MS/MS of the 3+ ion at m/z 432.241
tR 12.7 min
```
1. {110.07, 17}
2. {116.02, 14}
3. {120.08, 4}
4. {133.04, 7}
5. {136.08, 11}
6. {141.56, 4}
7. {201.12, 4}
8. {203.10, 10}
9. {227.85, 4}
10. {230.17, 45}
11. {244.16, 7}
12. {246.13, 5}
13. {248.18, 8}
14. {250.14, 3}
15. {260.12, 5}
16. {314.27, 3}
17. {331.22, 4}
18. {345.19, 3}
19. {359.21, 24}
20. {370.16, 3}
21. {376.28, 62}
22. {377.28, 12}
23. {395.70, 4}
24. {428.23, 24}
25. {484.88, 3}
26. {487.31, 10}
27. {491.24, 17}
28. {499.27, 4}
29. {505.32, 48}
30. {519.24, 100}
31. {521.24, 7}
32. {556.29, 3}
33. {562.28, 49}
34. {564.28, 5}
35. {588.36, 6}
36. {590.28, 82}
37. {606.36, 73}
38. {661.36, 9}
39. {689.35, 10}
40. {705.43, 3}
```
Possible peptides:
1) [TMT6plex]-EC[Carbamidomethyl]AVTEK[TMT6plex]	very high, 99%
Mods: a TMT 6/10/11-plex tag on the N-terminus, carbamidomethylation on C2 and a TMT 6/10/11-plex tag on K7
Intensity explained: 70%
Bond coverage: 5 of 6
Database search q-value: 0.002
Source protein: Follistatin-related protein 1 (FSTL1, Q12841)
Neutral mass: 1293.701 Da
Order taken from the database: E6-K7
Matched peaks:
```
1. {110.07, 17} [n/a]
2. {116.02, 14} [n/a]
3. {120.08, 4} [n/a]
4. {133.04, 7} [immonium C(cam)]
5. {136.08, 11} [n/a]
6. {141.56, 4} [n/a]
7. {201.12, 4} [VT internal]
8. {203.10, 10} [n/a]
9. {227.85, 4} [n/a]
10. {230.17, 45} [cleaved tag]
11. {244.16, 7} [y2-H2O^2]
12. {246.13, 5} [n/a]
13. {248.18, 8} [n/a]
14. {250.14, 3} [n/a]
15. {260.12, 5} [n/a]
16. {314.27, 3} [n/a]
17. {331.22, 4} [a1]
18. {345.19, 3} [n/a]
19. {359.21, 24} [b1]
20. {370.16, 3} [n/a]
21. {376.28, 62} [n/a]
22. {377.28, 12} [n/a]
23. {395.70, 4} [n/a]
24. {428.23, 24} [n/a]
25. {484.88, 3} [n/a]
26. {487.31, 10} [y2-H2O]
27. {491.24, 17} [a2]
28. {499.27, 4} [n/a]
29. {505.32, 48} [y2]
30. {519.24, 100} [b2]
31. {521.24, 7} [n/a]
32. {556.29, 3} [n/a]
33. {562.28, 49} [a3]
34. {564.28, 5} [n/a]
35. {588.36, 6} [y3-H2O]
36. {590.28, 82} [b3]
37. {606.36, 73} [y3]
38. {661.36, 9} [a4]
39. {689.35, 10} [b4]
40. {705.43, 3} [y4]
```

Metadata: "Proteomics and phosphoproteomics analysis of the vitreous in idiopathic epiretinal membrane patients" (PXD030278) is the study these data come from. In terms of species, the sample is from Homo sapiens. Vitreous lysed with protease and phosphatase inhibitors, acetone-precipitated, trypsin-digested, TMT-labelled, high-pH RP fractionated into 9 fractions, IMAC phosphopeptide enrichment; nanoLC-MS/MS on Orbitrap Exploris 480 with FAIMS, DDA HCD. Conditions of this sample: material: vitreous humor. The proteins had been digested by trypsin. Measured on Orbitrap Exploris 480 (HCD).